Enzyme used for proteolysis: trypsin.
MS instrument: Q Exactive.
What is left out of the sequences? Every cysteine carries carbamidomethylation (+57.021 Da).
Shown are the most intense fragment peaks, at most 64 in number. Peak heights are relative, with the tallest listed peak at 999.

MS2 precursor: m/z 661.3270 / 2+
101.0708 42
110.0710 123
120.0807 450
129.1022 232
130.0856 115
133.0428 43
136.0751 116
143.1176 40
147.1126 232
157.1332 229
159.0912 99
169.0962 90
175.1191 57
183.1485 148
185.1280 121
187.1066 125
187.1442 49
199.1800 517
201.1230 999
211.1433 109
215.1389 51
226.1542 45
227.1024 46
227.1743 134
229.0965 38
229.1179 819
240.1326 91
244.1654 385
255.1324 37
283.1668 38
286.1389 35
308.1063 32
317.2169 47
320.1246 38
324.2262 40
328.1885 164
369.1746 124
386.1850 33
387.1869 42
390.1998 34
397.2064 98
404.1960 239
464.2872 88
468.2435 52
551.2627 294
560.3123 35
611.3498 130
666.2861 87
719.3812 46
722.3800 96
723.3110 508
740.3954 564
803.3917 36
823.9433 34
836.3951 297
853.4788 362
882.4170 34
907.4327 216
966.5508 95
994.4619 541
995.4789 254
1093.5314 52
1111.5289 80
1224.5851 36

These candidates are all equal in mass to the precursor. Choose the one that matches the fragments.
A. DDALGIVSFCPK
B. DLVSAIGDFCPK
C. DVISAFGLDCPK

B (DLVSAIGDFCPK). Matches among the b and y ions: 4 for A, 12 for B and 7 for C.

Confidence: 0.99
Annotated peaks:
a2: 201.1230
b2: 229.1179
y9: 994.4619
y6: 723.3110
imm F: 120.0807
y2: 244.1654
y7: 836.3951
y4: 551.2627
y3: 404.1960
y1: 147.1126
y1-H2O: 129.1022
int(AI-CO): 157.1332
y8: 907.4327
b3: 328.1885
int(VS): 187.1066
int(AI): 185.1280
y1-NH3: 130.0856
b4-H2O: 397.2064
int(VS-H2O): 169.0962
y5: 666.2861
y10: 1093.5314
b5-H2O: 468.2435
y2-H2O: 226.1542
imm C(cam): 133.0428
int(GDF): 320.1246
int(IGD): 286.1389
y3-H2O: 386.1850
int(FC): 308.1063